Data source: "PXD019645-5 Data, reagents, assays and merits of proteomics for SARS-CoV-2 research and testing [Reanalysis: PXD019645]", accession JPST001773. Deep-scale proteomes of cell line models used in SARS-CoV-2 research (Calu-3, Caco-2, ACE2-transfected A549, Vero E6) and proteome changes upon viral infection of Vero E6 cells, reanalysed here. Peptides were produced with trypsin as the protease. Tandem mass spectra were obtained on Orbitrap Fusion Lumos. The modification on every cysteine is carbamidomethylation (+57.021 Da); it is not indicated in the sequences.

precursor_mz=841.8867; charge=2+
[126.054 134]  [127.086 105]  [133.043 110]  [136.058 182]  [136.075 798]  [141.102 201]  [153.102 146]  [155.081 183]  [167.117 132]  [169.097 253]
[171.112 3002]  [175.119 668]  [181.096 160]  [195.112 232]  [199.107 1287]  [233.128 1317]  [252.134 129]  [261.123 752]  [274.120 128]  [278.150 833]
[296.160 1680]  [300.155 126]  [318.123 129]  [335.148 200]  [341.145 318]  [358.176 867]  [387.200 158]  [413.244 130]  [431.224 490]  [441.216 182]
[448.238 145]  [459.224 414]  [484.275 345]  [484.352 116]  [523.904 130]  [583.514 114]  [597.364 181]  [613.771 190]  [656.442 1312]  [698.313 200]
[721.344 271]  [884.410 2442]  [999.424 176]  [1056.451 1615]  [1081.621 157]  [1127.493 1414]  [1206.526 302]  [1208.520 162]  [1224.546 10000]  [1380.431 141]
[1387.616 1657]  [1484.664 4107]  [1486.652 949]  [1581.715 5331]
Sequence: TPPYPAGDYCLLCR [99%]
Mods: only the fixed ones; Precursor mass error: -0.2 ppm; Explained intensity: 88%; Bonds covered: 10 of 13; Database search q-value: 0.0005
Marked peaks: 1224.55 = y10+; 1581.72 = y13+; 1484.66 = y12+; 171.11 = a2+; 884.41 = y6+; 296.16 = b3+; 1387.62 = y11+; 1056.45 = y8+; 1127.49 = y9+; 233.13 = PY-CO internal; 199.11 = b2+; 358.18 = PPY internal; 278.15 = b3-H2O+; 136.08 = immonium Y; 261.12 = PY internal; 175.12 = y1+; 431.22 = a4+; 459.22 = b4+; 341.15 = PAGD internal; 1206.53 = y10-H2O+; 721.34 = y5+; 169.10 = PA internal; 195.11 = PP internal; 141.10 = PA-CO internal; 335.15 = y2+; 441.22 = b4-H2O+; 181.10 = b2-H2O+; 167.12 = PP-CO internal; 318.12 = y2-NH3+; 274.12 = CL internal; 133.04 = immonium C(cam)